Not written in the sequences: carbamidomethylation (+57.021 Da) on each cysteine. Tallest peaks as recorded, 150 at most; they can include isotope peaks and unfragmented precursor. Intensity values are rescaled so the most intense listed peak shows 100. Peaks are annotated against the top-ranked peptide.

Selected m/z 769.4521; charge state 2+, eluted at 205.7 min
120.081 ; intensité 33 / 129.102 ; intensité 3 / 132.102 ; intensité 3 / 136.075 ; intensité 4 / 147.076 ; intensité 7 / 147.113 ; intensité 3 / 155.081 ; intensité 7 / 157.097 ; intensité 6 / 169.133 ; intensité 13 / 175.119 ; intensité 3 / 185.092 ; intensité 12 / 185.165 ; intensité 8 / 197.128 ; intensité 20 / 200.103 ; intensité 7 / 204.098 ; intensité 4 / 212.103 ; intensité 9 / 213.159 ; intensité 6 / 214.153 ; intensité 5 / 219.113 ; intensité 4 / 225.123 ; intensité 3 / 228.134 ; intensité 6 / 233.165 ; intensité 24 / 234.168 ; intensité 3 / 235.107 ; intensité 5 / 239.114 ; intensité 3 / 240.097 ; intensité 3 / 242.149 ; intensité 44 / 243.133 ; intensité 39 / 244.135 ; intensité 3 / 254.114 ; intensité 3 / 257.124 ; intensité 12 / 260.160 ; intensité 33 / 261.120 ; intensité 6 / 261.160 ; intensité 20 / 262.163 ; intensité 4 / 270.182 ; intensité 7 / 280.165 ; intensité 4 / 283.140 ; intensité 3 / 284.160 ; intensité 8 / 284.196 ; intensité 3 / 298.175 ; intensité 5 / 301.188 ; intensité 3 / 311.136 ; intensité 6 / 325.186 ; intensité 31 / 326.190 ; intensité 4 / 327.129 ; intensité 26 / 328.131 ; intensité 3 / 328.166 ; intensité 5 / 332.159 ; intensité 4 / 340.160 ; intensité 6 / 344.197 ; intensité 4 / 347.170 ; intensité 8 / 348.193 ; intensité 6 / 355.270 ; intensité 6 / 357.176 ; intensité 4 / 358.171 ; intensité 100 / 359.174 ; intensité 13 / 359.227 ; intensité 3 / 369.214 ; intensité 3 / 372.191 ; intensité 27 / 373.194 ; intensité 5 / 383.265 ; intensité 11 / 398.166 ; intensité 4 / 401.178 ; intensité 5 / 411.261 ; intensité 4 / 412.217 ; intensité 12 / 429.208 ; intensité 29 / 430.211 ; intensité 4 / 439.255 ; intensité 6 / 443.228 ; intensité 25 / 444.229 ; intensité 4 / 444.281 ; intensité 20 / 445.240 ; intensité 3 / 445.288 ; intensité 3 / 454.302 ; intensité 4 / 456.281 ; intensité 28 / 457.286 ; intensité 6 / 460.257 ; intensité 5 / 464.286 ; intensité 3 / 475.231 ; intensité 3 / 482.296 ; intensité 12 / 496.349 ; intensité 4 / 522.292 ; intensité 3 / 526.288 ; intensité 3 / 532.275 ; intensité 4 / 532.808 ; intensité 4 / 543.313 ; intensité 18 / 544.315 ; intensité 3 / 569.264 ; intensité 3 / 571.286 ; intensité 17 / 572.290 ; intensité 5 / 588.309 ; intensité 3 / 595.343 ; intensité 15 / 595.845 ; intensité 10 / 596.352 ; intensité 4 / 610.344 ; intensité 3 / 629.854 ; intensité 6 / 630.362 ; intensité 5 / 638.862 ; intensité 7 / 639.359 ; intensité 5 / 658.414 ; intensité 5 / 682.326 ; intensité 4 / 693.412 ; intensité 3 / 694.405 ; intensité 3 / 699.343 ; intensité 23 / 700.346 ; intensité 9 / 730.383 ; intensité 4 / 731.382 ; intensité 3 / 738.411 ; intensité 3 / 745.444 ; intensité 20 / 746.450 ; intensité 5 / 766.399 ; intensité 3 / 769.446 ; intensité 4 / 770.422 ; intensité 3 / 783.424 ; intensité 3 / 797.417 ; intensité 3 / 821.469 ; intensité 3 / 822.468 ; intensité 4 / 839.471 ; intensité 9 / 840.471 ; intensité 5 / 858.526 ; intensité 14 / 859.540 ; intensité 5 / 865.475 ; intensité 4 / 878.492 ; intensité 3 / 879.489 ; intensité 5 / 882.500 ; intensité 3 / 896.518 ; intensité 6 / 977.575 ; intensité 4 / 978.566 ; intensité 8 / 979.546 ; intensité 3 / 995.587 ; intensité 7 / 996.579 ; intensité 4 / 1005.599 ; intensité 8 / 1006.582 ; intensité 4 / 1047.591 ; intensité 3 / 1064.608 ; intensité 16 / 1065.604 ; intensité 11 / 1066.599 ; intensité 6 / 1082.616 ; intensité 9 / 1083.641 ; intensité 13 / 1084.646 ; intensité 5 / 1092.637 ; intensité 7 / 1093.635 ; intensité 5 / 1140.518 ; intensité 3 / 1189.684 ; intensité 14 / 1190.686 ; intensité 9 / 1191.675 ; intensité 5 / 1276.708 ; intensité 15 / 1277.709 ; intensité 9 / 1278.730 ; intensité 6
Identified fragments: y1 (132.102); a2 (185.165); b2 (213.159); y2-H2O (242.149); y2-NH3 (243.133); y2-NH3 M+1 (244.135); y2 (260.160); b3 (270.182); int. VSP (284.160); int. IGL (284.196); int. PVQ (325.186); int. PVQ M+1 (326.190); a4 (355.270); y3 (359.227); b4 (383.265); int. NTQG (401.178); int. SPVQ (412.217); y4-NH3 (439.255); y4 (456.281); y4 M+1 (457.286); b5 (496.349); y5-NH3 (526.288); y5 (543.313); y5 M+1 (544.315); b7-NH3 (694.405); precursor²⁺ (769.446); b8-NH3 (822.468); b9-NH3 (879.489); b9 (896.518); b10-H2O (977.575); b10-NH3 (978.566); b10 (995.587); b11-H2O (1064.608); b11-H2O M+1 (1065.604); b11-H2O M+2 (1066.599); b11 (1082.616); b13 (1278.730)
Rank 1: VIGLLNTQGVSPVQL 99%
Modified residues: none
Chemical formula: C69H120N18O21
Calculated mass: 1536.8875 Da
Intensity explained: 29%
Cleavages seen: 10 of 14
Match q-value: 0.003
Precursor neutral mass: 1536.890 Da
Cleavage: one end was not made by the enzyme
Stretches of unproven order: V1-I2, N6-G9

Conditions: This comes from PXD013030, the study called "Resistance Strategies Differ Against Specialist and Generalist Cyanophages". Sample conditions: organism: Synechococcus; treatment: uninfected. Digested with trypsin. Setup: Q Exactive, HCD.